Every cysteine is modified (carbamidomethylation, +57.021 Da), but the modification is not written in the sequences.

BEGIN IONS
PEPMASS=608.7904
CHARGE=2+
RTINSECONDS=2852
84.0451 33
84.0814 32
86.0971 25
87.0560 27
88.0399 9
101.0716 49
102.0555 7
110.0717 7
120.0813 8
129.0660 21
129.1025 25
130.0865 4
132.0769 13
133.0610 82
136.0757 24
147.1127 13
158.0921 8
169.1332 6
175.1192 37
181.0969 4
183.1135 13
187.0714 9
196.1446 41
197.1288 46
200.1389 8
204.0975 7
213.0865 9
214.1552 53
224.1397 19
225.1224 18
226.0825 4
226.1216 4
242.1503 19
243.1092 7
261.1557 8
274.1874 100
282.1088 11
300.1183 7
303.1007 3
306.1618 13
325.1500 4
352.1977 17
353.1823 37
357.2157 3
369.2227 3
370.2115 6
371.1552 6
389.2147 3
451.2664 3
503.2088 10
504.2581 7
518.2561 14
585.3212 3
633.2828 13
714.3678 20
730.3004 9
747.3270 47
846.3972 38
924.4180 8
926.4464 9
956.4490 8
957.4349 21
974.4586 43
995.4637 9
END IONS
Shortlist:
1. QIQVNDEDVR isolated at M+1 | very likely, 90%
Share of listed intensity explained: 57% | Bond coverage: 8 of 9 | From protein: Ras-related protein Rab-23 (RAB23, Q9ULC3) | Taxon: Homo sapiens | Order not fixed by the main ion series: Q1-I2
Fragment ions:
  175.1192 y(1)+
  274.1874 y(2)+
  389.2147 y(3)+
  518.2561 y(4)+
  633.2828 y(5)+
  747.3270 y(6)+
  846.3972 y(7)+
  974.4586 y(8)+
  242.1503 b(2)+
  370.2115 b(3)+
  158.0921 y(1)-NH3+
  730.3004 y(6)-NH3+
  956.4490 y(8)-H2O+
  957.4349 y(8)-NH3+
  224.1397 b(2)-H2O+
  225.1224 b(2)-NH3+
  352.1977 b(3)-H2O+
  353.1823 b(3)-NH3+
  451.2664 b(4)-H2O+
  101.0716 a(1)+
  214.1552 a(2)+
  84.0451 E-H2O immonium
  86.0971 L/I immonium
  87.0560 N immonium
  88.0399 D immonium
  102.0555 E immonium

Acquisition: The sample derives from Homo sapiens. Conditions of this sample: material: cell line; strain: OVCAR3. The digest was prepared with trypsin. These are HCD spectra.